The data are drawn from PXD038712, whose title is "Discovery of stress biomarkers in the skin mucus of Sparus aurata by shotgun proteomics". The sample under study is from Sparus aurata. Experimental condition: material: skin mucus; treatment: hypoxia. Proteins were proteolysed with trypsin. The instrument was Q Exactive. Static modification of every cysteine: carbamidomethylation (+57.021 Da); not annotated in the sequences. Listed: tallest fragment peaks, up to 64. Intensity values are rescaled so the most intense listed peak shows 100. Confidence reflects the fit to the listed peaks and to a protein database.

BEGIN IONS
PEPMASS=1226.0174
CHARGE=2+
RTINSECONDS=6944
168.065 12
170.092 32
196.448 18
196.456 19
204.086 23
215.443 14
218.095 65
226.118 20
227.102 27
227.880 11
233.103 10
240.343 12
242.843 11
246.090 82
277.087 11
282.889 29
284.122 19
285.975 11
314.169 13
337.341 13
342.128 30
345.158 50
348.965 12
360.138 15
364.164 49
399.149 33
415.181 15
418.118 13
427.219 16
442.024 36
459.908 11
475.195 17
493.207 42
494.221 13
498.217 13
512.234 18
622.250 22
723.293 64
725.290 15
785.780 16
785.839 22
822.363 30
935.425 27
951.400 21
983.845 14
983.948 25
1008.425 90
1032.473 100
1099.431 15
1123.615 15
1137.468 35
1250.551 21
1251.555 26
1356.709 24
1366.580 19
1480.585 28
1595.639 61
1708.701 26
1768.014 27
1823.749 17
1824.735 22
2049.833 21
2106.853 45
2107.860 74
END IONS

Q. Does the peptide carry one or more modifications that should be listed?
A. No, none to report.

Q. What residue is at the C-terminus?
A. Lysine (K)

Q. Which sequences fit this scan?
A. NMVGPEDIDDDLEGEVTEECGK
Conf.: firm, 99%
Competing matches: nothing close

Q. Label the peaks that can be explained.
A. y3 at 364.164, y4 at 493.207, y5 at 622.250, y6 at 723.293, y7 at 822.363, y8 at 951.400, y9 at 1008.425, y10 at 1137.468, y11 at 1250.551, y14 at 1595.639, y15 at 1708.701, y16 at 1823.749, y18 at 2049.833, y19 at 2106.853, b2 at 246.090, b3 at 345.158, y4-H2O at 475.195, b7-H2O at 725.290, a2 at 218.095, int(PE) at 227.102, int(GPE) at 284.122, int(PED) at 342.128, int(TEE) at 360.138, int(GPED) at 399.149, int(DLEG) at 415.181, y11 M+1 at 1251.555, y19 M+1 at 2107.860

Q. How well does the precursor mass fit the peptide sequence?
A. Since the calculated m/z is 1226.0123, the error works out to +4.1 ppm.